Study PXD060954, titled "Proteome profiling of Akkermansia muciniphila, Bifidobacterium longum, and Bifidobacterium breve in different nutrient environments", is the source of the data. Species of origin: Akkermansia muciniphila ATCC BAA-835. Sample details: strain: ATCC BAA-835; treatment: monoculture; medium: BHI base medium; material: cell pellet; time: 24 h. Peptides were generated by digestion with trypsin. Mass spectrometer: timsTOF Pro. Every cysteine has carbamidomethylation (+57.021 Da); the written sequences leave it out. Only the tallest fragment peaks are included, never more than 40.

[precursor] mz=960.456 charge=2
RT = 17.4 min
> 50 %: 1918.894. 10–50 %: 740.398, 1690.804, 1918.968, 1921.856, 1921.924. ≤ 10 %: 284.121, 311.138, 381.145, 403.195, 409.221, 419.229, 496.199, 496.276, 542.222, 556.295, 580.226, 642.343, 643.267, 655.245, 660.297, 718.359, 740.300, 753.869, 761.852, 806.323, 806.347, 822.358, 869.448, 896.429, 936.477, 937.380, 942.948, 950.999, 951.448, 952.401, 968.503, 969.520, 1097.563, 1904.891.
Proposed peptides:
1) QTPEGFYEVEPSGLNPR, fairly high
Mods: none
Formula: C85H126N22O29
Theoretical neutral mass: 1918.9061 Da
Matched intensity: 24%
Bond coverage: 7 of 16
Protein match: L,D-TPase catalytic domain-containing protein (Amuc_0582, B2UPE2)
Position in protein: 108-124
Taxon: Akkermansia muciniphila
Precursor neutral mass: 1918.897 Da
Order taken from the database: P3-F6, P11-R17
What each peak is: y15 1690.80, y7 740.40, b6-NH3 643.27, parent-H2O++ 951.45, b5-NH3 496.20, y8 869.45, y10 1097.56, b6 660.30, b8 952.40, y16++ 896.43, y9 968.50